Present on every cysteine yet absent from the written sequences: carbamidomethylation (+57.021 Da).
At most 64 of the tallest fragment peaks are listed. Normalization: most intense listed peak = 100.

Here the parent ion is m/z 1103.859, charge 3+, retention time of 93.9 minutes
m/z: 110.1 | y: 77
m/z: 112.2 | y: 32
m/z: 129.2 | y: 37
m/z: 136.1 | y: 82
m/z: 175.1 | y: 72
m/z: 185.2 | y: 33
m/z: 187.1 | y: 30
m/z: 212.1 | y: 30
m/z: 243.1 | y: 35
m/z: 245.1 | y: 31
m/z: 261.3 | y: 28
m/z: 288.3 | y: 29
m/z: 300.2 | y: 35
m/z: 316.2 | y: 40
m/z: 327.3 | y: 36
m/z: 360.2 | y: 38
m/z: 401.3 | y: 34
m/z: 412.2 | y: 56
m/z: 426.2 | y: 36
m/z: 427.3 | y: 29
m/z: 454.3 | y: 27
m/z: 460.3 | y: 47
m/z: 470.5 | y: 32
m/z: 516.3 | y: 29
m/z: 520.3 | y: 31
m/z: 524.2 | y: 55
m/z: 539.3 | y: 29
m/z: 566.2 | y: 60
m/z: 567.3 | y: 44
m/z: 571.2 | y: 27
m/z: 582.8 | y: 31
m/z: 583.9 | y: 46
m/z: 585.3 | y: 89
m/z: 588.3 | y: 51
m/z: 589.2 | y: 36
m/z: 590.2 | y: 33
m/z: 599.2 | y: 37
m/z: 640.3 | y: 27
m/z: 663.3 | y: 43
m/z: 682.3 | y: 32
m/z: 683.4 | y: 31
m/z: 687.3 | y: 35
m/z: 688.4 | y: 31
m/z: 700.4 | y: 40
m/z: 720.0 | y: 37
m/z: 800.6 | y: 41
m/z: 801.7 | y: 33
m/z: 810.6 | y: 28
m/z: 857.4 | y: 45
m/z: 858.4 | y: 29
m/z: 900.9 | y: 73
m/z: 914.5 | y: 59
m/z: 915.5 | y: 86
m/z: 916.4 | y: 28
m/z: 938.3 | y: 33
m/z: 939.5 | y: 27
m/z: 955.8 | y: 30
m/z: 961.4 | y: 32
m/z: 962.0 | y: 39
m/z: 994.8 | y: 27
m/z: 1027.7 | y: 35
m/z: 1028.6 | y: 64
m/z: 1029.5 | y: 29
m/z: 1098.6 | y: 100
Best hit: ELGEHN[Deamidated]GAEGSLEADYQAASDHLNLVQTALR (favoured); or ELGEHNGAEGSLEADYQ[Deamidated]AASDHLNLVQTALR (outside chance); or ELGEHNGAEGSLEADYQAASDHLN[Deamidated]LVQTALR (outside chance)
Measured neutral mass: 3308.555 Da
What each peak is (first sequence):
136.1	Imm-Y
110.1	Imm-H
900.9	y(16)(2+)
175.1	y(1)
566.2	b(5)
914.5	y(8)
588.3	y(5)
460.3	y(4)
800.6	y(7)
300.2	b(3)
1027.7	y(9)
243.1	b(2)
687.3	y(6)
938.3	b(9)
961.4	y(27)(3+)
288.3	y(2)
640.3	y(11)(2+)
571.2	y(5)-NH3

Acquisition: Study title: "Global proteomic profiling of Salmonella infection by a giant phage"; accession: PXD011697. The specimen is from Salmonella phage SPN3US. Sample details: material: cells; medium: M9CA medium with glucose. Proteins were proteolysed with trypsin. Data acquired on Orbitrap Fusion Lumos. Fragments were measured at unit resolution, so match them within 0.5 m/z.